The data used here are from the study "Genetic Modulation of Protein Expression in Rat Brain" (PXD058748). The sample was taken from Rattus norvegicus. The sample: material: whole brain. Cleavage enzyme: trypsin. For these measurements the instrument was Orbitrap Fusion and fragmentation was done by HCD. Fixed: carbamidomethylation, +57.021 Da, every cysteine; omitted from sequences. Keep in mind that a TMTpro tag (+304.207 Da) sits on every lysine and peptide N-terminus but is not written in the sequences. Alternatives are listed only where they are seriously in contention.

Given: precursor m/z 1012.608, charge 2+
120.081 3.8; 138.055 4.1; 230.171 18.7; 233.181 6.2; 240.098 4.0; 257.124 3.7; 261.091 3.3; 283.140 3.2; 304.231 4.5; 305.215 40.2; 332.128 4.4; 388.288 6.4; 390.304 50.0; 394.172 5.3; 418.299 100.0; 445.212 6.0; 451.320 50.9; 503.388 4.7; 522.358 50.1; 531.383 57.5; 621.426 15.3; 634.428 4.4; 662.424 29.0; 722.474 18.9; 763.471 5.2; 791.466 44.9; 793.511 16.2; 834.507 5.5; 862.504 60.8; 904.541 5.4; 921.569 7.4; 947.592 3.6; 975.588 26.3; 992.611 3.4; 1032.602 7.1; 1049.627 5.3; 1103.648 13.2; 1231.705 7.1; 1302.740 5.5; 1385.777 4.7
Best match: IIMEAIQQATVAK
Posterior probability: 0.99
Other candidates: none found
Modified residues: only the fixed ones | Explained intensity: 92% | Cleavages seen: 12 of 12 | Observed mass: 2023.201 Da | Order not shown by the fragments: none
Peak identities:
* 257.124 = int QQ
* 261.091 = int ME
* 305.215 = whole tag
* 332.128 = int MEA
* 390.304 = a1
* 418.299 = b1
* 445.212 = int IMEA
* 451.320 = y1
* 503.388 = a2
* 522.358 = y2
* 531.383 = b2
* 621.426 = y3
* 634.428 = a3
* 662.424 = b3
* 722.474 = y4
* 763.471 = a4
* 791.466 = b4
* 793.511 = y5
* 834.507 = a5
* 862.504 = b5
* 904.541 = y6-NH3
* 921.569 = y6
* 947.592 = a6
* 975.588 = b6
* 1032.602 = y7-NH3
* 1049.627 = y7
* 1103.648 = b7
* 1231.705 = b8
* 1302.740 = b9
* 1385.777 = b10-H2O